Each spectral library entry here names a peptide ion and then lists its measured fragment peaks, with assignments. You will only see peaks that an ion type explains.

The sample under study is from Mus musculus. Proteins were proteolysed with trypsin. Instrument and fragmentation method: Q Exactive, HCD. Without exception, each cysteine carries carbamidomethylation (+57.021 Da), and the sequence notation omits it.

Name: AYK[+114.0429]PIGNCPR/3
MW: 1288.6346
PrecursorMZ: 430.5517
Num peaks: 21
133.043 7 imm C(cam)
136.075 51 imm Y
175.118 11 y_1
183.149 25 internal PI-CO
207.112 56 a_2
211.144 5 internal PI
235.106 11 b_2
255.145 12 y_2-NH3
272.171 30 y_2
340.198 6 internal K[+114.0429]P
407.205 15 y_7 2+
415.174 5 y_3-NH3
432.200 17 y_3
453.281 8 internal K[+114.0429]PI
477.245 33 b_3
528.274 18 y_8 2+
546.242 21 y_4
586.239 13 y_5-NH3
603.266 100 y_5
716.346 19 y_6
813.402 39 y_7
Probability correct: 99%

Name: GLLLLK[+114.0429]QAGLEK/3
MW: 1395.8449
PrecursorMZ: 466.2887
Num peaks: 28
129.102 16 y_1-H2O
130.086 8 y_1-NH3
143.118 100 a_2
147.112 18 y_1
171.112 37 b_2
199.180 49 internal LL-CO
227.175 31 internal LL
258.144 9 y_2-H2O
276.155 11 y_2
284.196 22 b_3
356.228 4 internal LK[+114.0429]
371.201 4 internal K[+114.0429]Q
389.239 4 y_3
397.280 4 b_4
444.250 18 y_7 2+
446.260 20 y_4
469.314 6 internal LLK[+114.0429]
484.287 3 internal LK[+114.0429]Q
492.280 5 y_8-NH3 2+
500.792 32 y_8 2+
517.298 24 y_5
557.335 13 y_9 2+
613.876 6 y_10 2+
627.345 5 y_6-H2O
628.330 13 y_6-NH3
645.356 23 y_6
887.493 24 y_7
1000.578 17 y_8
Probability correct: 99%

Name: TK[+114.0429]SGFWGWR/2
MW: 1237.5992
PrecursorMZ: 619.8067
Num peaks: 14
120.081 26 imm F
159.092 8 imm W
175.119 21 y_1
309.156 3 b_5-H2O 2+
344.194 16 b_2
418.219 14 y_3
431.224 3 b_3
569.278 9 y_8 2+
604.296 13 y_4
610.801 3 precursor-H2O 2+
751.368 3 y_5
808.386 22 y_6
877.396 5 y_7-H2O
895.419 100 y_7
Probability correct: 99%

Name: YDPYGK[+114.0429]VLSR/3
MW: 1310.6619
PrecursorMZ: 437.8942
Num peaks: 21
136.076 100 imm Y
175.119 8 y_1
185.092 4 internal DP-CO
213.087 4 internal DP
233.128 32 internal PY-CO
245.124 2 y_2-NH3
251.102 35 a_2
261.123 9 internal PY
262.150 18 y_2
279.097 22 b_2
318.144 3 internal PYG
358.723 3 y_5 2+
375.234 30 y_3
387.234 3 y_6 2+
468.766 5 y_7 2+
474.303 24 y_4
517.293 44 y_8 2+
560.282 6 internal PYGK[+114.0429]
716.440 7 y_5
773.462 36 y_6
936.525 23 y_7
Probability correct: 99%